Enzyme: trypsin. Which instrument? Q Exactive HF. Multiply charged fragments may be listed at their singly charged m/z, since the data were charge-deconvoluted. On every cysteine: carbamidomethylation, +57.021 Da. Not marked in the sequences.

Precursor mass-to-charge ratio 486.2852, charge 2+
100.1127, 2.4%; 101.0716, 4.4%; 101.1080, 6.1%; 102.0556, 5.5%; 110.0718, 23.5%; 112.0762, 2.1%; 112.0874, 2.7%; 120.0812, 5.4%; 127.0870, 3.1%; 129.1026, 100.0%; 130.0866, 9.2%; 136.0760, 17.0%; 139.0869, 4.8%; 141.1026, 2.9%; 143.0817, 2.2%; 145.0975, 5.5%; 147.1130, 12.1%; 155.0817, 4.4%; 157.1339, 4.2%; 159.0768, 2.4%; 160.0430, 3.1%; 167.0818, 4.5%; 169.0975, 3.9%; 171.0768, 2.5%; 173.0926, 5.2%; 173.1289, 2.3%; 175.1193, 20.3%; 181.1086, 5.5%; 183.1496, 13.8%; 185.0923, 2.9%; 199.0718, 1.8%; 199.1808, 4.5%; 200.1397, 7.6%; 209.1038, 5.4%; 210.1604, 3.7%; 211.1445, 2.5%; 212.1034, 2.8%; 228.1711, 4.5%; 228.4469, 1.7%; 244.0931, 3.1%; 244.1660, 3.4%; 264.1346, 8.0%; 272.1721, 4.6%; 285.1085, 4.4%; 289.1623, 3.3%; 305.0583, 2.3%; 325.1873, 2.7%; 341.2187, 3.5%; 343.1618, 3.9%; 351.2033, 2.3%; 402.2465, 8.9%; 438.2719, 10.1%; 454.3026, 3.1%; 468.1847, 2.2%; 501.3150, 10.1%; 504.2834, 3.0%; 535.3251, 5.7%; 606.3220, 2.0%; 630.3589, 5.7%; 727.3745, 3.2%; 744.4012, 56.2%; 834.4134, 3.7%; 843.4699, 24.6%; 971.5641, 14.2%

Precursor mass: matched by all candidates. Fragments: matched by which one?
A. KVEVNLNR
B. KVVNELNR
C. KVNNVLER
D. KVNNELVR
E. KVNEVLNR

The answer is E. Compare the matched b and y ions: 6 for A, 6 for B, 5 for C, 5 for D and 8 for E.

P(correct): 99%
Assigned peaks: 175.1193 = y1, 289.1623 = y2, 402.2465 = y3, 501.3150 = y4, 630.3589 = y5, 744.4012 = y6, 843.4699 = y7, 228.1711 = b2, 727.3745 = y6-NH3, 210.1604 = b2-H2O, 211.1445 = b2-NH3, 325.1873 = b3-NH3, 101.1080 = a1, 971.5641 = prec, 343.1618 = internal-VNE, 102.0556 = immonium E, 112.0874 = immonium R-NH3